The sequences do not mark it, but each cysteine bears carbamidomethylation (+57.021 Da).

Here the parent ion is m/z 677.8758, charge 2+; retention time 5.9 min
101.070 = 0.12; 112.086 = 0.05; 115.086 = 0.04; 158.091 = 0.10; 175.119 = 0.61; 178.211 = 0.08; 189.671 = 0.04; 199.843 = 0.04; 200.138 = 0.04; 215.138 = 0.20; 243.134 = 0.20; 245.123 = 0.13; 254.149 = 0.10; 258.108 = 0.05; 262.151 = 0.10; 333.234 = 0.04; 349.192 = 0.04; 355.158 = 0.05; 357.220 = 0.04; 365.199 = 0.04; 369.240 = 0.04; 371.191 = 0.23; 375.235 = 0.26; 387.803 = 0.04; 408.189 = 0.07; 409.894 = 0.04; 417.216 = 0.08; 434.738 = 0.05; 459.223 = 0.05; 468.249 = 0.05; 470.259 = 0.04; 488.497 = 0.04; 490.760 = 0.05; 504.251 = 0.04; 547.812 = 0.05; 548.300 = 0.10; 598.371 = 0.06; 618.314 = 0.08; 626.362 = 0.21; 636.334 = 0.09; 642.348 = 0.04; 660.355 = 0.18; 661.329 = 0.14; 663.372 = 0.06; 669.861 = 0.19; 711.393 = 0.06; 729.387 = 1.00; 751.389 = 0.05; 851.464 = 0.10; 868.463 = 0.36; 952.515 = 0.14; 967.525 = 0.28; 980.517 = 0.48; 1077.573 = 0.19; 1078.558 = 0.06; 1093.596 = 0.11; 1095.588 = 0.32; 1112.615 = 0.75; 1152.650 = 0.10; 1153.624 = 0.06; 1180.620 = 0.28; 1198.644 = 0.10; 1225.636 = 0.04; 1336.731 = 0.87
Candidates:
* LEQVRPQELSR (firm)
Mods: none; Theoretical neutral mass: 1353.7365 Da; Bond coverage: 8 of 10; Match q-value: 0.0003; Order not shown by the fragments: L1-E2, P6-Q7
Labelled peaks: y1 (175.119), y2 (262.151), y3 (375.235), y6 (729.387), y6^2+ (365.199), y9 (1112.615), b2 (243.134), b3 (371.191), b4 (470.259), b5 (626.362), b7 (851.464), b8 (980.517), b8^2+ (490.760), b9 (1093.596), b10 (1180.620), y1-NH3 (158.091), y2-NH3 (245.123), y3-H2O (357.220), y7-NH3 (868.463), y7-NH3^2+ (434.738), y8-NH3 (967.525), y9-NH3 (1095.588), y9-H2O^2+ (547.812), y9-NH3^2+ (548.300), a2 (215.138), a8 (952.515), int EQ (258.108), int PQE (355.158), imm. Q (101.070), imm. R-NH3 (112.086)

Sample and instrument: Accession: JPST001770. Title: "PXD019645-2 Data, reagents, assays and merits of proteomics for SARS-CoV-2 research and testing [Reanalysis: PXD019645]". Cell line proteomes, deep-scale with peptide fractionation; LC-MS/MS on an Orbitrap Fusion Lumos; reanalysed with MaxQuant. Protease used: trypsin. Instrument = Orbitrap Fusion Lumos.